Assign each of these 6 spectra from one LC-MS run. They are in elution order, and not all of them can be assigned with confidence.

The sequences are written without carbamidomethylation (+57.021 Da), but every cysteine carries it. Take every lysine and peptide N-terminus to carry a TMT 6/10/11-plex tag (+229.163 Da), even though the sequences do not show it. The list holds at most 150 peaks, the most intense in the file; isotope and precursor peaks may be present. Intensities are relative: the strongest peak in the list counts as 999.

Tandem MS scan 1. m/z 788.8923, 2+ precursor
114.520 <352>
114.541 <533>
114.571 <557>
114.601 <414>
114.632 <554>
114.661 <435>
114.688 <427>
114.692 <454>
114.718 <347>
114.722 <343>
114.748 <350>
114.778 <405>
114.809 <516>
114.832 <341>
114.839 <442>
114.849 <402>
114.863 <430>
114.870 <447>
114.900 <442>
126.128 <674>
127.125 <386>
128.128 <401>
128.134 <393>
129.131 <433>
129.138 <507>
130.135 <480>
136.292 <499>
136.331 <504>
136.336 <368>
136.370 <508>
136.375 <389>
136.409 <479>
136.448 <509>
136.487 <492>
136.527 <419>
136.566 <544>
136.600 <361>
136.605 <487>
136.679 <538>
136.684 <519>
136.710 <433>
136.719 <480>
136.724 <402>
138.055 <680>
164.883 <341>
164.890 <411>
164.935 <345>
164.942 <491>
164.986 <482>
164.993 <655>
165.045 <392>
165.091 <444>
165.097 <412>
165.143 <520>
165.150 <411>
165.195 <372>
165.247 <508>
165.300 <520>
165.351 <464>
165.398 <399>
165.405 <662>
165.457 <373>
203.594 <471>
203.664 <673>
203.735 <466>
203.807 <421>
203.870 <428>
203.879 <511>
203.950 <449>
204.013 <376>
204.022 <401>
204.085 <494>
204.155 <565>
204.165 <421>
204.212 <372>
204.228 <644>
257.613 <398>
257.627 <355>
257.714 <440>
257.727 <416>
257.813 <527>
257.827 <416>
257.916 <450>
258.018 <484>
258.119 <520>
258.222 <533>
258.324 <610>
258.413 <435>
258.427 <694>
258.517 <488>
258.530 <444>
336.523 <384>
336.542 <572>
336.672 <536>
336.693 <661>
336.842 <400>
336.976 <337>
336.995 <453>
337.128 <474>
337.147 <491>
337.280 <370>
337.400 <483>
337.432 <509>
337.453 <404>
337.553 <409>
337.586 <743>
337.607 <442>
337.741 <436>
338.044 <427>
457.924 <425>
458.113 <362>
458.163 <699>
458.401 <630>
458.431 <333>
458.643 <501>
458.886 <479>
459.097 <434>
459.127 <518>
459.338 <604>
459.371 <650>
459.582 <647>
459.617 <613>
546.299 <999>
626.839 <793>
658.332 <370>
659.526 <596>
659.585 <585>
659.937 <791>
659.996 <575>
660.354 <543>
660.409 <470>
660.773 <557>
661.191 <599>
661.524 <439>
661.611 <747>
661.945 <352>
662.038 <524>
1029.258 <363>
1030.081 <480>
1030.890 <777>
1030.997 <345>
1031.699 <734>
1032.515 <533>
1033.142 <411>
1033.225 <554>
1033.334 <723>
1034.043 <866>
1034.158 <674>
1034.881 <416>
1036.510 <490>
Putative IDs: no peptide assigned

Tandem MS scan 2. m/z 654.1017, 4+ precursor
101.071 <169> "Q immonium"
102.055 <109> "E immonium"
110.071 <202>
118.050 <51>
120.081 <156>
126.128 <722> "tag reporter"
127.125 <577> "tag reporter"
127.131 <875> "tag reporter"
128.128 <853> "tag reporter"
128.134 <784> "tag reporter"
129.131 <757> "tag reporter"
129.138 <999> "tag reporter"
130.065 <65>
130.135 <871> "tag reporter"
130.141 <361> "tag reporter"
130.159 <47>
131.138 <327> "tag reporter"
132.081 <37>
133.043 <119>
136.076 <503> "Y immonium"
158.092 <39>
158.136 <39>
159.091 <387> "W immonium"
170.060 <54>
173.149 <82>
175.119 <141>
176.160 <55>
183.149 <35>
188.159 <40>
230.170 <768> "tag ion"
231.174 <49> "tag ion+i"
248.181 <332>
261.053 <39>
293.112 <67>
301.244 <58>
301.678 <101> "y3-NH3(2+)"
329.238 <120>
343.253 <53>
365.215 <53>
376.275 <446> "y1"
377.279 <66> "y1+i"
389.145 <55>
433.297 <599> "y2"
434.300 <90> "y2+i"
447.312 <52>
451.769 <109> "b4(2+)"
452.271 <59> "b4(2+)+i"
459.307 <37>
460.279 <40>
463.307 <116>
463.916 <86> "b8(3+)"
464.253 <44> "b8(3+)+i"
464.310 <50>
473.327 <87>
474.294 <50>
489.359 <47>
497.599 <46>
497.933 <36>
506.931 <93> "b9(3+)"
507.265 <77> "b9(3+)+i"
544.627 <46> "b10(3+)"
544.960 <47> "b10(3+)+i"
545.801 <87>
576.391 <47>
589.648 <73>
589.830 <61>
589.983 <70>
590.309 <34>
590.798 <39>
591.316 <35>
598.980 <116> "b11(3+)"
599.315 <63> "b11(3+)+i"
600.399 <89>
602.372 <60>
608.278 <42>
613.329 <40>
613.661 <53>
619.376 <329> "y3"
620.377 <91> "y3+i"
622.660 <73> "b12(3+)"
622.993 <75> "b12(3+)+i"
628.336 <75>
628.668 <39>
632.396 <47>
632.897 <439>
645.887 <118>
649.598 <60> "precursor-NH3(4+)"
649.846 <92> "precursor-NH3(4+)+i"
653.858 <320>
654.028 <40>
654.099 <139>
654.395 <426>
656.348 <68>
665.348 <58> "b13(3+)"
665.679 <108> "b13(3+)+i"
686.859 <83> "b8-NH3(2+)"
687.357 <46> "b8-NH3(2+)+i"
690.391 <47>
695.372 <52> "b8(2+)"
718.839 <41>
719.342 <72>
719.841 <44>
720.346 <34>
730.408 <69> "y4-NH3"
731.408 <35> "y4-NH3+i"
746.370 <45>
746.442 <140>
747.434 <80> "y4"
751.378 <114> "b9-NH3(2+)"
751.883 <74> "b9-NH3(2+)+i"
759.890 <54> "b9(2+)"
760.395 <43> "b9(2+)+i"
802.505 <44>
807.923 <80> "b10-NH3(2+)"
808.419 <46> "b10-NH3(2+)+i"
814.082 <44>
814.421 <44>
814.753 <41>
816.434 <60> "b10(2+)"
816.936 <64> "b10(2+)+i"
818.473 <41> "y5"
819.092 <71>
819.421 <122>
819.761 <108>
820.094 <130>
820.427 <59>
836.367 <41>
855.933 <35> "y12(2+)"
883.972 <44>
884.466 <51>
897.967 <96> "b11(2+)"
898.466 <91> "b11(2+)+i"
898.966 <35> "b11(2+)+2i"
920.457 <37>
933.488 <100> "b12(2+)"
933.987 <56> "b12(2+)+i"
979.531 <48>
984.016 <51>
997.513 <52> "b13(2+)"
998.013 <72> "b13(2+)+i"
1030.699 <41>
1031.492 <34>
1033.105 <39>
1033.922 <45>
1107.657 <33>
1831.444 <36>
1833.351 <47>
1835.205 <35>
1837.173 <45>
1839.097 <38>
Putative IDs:
* AEKDSERDELYAQWGK at M+1 (very high, 99%)
From protein: BUD13 homolog (Bud13, Q8R149)

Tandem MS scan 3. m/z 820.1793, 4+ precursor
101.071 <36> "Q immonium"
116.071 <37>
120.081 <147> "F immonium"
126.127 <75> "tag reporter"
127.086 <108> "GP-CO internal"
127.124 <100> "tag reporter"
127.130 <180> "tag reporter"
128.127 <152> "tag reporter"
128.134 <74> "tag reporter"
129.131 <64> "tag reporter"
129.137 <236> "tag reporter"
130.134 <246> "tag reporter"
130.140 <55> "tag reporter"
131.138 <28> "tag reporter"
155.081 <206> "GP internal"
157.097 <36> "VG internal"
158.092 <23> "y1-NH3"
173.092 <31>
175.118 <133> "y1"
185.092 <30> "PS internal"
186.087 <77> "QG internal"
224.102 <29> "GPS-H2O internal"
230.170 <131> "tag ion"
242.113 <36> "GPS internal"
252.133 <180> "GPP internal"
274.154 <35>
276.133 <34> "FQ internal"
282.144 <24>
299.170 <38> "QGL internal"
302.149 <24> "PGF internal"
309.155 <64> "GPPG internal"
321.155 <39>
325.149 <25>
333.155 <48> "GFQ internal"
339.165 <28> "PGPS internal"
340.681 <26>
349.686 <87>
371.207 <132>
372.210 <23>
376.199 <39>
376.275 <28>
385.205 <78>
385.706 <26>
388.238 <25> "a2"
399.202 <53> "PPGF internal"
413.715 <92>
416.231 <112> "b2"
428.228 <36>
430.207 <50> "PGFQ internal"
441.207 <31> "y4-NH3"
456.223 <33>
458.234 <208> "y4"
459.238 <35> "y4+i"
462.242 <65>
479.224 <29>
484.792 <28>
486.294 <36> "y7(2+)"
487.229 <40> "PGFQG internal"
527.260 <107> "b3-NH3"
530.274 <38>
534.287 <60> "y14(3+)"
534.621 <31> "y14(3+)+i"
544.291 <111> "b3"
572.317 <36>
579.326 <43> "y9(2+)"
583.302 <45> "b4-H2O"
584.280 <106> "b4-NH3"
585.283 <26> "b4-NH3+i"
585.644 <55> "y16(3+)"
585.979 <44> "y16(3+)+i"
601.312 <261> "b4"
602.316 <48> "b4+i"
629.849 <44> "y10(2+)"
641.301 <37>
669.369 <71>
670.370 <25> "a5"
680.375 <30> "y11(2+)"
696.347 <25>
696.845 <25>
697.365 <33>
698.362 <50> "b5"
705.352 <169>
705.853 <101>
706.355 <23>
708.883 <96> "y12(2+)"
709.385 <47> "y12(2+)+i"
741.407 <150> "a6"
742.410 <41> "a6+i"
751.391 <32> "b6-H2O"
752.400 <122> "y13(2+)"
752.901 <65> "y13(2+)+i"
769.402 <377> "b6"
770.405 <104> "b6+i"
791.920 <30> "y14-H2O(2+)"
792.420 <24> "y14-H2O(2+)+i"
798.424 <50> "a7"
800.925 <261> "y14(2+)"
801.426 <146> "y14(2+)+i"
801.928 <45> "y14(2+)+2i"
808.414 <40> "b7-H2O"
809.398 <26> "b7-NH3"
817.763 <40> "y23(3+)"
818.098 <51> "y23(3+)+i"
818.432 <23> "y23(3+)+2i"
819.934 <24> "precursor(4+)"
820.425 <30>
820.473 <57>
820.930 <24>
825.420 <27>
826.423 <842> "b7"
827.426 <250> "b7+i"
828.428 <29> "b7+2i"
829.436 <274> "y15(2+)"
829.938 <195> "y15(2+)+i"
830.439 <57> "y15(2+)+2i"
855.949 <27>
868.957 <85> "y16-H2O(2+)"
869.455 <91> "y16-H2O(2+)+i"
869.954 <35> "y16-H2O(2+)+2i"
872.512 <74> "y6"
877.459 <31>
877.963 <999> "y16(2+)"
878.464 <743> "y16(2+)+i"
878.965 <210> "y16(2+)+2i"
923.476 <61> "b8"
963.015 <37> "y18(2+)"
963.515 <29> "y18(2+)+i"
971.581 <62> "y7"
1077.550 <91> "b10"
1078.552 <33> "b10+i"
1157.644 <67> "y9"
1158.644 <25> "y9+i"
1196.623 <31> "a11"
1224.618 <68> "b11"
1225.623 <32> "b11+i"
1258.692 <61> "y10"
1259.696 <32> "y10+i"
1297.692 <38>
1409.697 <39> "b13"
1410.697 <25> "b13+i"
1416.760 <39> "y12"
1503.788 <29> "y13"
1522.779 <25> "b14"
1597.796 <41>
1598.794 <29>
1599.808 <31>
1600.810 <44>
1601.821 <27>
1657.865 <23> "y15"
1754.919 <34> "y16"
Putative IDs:
* GEQGPAGPPGFQGLPGPSGTTGEVGKPGER at M+1 (very high, 99%)
From protein: Collagen alpha-2(I) chain (Col1a2, Q01149)

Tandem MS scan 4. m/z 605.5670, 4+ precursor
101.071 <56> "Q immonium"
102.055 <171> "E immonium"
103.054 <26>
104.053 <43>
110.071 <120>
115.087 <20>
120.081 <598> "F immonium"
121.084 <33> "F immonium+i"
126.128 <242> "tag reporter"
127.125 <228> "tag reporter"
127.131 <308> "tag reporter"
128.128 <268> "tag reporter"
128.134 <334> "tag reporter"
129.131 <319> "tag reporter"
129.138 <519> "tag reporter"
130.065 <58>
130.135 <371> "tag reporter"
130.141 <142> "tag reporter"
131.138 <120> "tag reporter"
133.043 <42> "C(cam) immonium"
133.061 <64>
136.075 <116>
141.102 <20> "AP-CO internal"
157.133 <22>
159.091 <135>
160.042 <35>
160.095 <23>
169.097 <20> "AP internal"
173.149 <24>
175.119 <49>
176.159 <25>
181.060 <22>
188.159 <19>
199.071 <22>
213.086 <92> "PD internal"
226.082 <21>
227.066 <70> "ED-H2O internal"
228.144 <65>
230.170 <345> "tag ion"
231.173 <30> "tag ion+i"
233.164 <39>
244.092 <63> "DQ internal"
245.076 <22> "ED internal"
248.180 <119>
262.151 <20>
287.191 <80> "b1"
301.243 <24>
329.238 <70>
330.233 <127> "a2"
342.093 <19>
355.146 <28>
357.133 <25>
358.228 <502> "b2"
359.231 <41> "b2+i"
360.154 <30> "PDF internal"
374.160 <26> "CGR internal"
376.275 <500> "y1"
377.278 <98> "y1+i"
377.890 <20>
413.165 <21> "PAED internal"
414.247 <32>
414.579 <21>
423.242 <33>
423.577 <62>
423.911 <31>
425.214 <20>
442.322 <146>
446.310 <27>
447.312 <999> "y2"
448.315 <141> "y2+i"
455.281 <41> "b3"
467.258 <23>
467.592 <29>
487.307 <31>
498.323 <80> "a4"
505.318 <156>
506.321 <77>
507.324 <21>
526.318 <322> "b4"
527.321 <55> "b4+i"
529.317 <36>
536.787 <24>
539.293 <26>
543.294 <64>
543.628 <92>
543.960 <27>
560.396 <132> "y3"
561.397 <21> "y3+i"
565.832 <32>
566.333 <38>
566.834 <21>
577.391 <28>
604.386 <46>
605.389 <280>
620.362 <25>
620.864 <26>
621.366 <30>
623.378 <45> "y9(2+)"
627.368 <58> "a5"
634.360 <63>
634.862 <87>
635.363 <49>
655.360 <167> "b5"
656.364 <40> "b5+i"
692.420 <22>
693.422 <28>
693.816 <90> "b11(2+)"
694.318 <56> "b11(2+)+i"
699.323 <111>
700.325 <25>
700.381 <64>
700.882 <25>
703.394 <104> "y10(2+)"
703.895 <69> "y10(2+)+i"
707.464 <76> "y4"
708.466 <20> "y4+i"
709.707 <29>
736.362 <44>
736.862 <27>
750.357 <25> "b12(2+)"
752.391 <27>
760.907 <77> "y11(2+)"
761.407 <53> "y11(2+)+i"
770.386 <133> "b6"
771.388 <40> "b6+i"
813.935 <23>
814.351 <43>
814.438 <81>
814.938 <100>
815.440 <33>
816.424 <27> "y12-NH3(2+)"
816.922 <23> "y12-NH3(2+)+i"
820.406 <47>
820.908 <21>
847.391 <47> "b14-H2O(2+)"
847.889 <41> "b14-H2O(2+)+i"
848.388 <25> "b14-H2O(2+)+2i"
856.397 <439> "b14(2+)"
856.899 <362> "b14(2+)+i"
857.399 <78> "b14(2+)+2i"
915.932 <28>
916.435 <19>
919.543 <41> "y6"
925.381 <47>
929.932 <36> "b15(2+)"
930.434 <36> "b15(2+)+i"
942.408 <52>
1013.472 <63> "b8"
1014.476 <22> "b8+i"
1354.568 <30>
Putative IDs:
* GAPAEDQDCGRLPDFIAK at M+1 (very high, 99%)
From protein: Sortilin (Sort1, Q6PHU5)

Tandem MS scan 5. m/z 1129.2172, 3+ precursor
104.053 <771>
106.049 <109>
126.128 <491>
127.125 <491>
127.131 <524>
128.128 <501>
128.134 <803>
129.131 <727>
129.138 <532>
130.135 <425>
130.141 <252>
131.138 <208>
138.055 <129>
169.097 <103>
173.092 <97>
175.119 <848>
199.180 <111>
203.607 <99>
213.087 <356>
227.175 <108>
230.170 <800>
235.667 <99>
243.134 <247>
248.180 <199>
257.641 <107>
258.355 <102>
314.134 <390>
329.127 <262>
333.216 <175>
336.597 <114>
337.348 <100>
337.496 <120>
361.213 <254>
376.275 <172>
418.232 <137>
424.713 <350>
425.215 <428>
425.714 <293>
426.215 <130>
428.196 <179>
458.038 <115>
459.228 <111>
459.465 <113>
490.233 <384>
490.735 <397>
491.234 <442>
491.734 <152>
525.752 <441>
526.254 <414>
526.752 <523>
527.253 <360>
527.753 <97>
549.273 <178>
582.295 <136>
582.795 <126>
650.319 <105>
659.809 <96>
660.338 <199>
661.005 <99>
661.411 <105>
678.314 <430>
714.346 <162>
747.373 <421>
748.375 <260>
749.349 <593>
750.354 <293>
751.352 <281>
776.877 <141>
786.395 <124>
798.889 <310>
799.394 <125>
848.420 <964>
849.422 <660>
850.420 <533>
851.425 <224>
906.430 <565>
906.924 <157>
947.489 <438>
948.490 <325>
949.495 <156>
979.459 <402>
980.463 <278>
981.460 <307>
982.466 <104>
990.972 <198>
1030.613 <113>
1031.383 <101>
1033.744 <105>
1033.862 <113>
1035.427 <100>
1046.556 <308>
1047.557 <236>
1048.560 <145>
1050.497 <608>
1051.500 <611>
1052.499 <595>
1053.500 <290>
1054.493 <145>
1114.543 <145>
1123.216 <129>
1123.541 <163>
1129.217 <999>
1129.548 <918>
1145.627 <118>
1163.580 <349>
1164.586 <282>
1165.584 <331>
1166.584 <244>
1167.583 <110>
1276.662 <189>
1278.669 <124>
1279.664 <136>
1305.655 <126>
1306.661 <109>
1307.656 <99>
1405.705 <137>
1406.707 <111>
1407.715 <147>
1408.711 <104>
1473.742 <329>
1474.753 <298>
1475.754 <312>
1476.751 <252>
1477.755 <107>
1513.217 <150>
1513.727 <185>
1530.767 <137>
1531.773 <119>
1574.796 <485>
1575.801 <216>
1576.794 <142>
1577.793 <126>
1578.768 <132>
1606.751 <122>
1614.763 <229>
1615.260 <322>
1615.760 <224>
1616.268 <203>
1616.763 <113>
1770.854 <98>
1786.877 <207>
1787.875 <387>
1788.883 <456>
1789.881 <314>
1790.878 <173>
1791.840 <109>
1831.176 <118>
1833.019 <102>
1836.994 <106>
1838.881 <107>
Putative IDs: none found

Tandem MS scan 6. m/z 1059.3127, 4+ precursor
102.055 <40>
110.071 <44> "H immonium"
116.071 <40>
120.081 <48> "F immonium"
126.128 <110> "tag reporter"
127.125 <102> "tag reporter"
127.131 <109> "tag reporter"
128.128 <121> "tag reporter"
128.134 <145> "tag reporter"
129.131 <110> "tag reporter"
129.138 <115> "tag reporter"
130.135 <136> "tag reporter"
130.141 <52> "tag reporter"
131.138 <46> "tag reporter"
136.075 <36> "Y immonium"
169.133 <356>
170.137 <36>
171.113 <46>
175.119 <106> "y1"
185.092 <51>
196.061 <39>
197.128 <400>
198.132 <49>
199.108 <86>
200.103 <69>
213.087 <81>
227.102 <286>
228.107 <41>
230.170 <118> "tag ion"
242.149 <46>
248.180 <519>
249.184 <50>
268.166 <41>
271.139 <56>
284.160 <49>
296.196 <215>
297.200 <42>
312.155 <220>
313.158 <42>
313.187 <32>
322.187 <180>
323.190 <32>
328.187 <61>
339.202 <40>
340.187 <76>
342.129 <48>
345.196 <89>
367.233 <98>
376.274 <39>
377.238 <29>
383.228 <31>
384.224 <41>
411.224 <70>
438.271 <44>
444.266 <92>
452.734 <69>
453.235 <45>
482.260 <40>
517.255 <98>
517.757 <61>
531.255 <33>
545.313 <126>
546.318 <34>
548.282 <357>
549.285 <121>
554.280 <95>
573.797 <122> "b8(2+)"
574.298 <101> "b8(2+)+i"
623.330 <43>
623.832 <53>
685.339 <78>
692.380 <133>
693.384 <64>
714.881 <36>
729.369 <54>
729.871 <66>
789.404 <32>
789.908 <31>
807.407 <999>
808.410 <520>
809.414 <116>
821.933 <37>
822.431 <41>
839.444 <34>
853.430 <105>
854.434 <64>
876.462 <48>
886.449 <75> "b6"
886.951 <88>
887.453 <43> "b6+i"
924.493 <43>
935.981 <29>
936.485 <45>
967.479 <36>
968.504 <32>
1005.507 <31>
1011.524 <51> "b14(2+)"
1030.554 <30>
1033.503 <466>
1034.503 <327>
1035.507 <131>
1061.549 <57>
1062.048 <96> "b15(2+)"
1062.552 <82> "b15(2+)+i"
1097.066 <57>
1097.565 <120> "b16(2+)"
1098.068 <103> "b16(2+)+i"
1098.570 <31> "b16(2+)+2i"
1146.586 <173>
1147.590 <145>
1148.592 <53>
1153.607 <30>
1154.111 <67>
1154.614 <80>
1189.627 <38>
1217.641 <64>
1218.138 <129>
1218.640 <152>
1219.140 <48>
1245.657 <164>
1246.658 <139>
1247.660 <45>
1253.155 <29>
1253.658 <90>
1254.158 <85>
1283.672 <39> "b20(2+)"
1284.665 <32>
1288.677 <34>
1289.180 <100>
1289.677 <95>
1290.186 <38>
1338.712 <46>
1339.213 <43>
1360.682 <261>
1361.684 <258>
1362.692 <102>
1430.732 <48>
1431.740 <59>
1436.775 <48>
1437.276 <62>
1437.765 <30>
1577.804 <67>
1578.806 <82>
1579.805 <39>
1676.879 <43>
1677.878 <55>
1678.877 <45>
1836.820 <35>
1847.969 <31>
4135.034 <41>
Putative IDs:
* STIM[+15.9949]AHLFSKPSCSTASDAVLSALLSVFSRYVRR at M+2 (very low, 35%)
* DVALSSGSTLLYQVWHRPLHYRRGGGLHGGEVHPPR (very low, 10%)
The evidence is split between these peptides.

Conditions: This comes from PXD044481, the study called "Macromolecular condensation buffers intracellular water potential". The sample comes from Mus musculus. Sample details: material: primary lung fibroblasts; tmt channels: control, hypoosmotic, hyperosmotic, low temperature, high temperature (duplicates) mixed in one run. The protease used was trypsin. Spectra were acquired by HCD fragmentation; the instrument was Q Exactive.